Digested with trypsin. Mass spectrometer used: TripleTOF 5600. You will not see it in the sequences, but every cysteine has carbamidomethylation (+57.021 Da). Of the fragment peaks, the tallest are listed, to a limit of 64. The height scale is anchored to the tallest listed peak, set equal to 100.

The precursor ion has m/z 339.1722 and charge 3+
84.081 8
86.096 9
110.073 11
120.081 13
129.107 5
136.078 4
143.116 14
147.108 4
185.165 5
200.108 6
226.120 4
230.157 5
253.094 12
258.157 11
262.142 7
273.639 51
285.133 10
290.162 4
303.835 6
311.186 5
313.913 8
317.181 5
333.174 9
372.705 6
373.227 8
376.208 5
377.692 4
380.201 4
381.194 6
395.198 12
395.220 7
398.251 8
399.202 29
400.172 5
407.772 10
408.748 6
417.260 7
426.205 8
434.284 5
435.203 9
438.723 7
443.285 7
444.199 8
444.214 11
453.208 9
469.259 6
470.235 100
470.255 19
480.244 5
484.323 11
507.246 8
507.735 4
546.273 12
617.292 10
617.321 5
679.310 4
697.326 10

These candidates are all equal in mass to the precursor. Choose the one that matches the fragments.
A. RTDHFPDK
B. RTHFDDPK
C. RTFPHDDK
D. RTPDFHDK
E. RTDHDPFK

Which one? D, RTPDFHDK.

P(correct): 0.95
Interpreted peaks:
m/z 470.235: b4
m/z 273.639: y4++
m/z 399.202: y3
m/z 120.081: immonium F
m/z 253.094: int(HD)
m/z 546.273: y4
m/z 110.073: immonium H
m/z 258.157: b2
m/z 333.174: parent-H2O+++
m/z 435.203: b7++
m/z 453.208: b4-NH3
m/z 426.205: b7-H2O++
m/z 84.081: immonium K-NH3
m/z 262.142: y2
m/z 200.108: y3++
m/z 381.194: y3-H2O
m/z 230.157: a2
m/z 377.692: b6++